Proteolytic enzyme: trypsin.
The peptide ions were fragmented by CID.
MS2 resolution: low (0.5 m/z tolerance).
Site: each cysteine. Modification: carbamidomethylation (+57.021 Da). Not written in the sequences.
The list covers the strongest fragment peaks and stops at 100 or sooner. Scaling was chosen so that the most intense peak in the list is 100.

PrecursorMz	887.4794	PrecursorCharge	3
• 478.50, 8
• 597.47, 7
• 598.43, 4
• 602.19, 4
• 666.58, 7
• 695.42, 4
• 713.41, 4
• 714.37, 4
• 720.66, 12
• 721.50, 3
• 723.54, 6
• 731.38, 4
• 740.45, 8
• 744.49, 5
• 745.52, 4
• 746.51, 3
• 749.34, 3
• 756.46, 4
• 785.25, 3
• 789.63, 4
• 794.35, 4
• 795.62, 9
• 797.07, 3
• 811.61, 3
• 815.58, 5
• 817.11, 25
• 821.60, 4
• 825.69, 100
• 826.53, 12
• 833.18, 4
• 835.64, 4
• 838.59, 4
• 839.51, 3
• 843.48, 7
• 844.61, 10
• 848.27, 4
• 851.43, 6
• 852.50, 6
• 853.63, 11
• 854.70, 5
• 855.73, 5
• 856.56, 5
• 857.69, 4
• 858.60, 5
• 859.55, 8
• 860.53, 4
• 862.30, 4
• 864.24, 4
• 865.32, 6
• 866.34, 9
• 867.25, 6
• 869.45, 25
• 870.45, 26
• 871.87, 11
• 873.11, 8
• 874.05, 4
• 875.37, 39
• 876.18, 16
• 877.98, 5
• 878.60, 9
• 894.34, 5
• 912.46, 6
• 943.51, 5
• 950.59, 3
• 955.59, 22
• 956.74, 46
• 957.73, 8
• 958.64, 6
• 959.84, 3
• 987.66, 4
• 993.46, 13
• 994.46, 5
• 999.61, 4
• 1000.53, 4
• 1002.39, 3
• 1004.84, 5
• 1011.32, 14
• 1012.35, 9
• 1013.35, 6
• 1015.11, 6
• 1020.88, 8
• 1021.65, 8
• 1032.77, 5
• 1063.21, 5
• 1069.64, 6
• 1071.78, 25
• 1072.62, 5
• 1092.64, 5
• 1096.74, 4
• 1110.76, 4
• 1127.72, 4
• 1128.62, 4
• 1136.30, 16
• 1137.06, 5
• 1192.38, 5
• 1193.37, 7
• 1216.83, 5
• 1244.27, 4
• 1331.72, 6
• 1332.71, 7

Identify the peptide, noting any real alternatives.
EFIETEYVPIKQNNPNFPVLIR 90%

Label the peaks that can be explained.
y5 (597.47); y12++ (720.66); y6 (744.49); b6 (749.34); y20+++ (795.62); y14++ (825.69); b14-H2O++ or y21+++ (844.61); b14++ (853.63); y7 (858.60); y15++ (875.37); b7 (912.46); y8 (955.59); y16++ (956.74); b8-H2O (993.46); b8-H2O 13C (994.46); b8 (1011.32); b8 13C (1012.35); y17++ (1020.88); y9 (1069.64); y18++ (1071.78); y19++ (1136.30)

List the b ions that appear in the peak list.
b6, b7, b8 and b14.

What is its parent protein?
NADH dehydrogenase [ubiquinone] 1 alpha subcomplex subunit 2 (A0A8W8LC85), residues 34 to 55.

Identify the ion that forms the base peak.
Ion: y14++. m/z: 825.69. Corresponds to the last 14 residues (PIKQNNPNFPVLIR), charge 2+.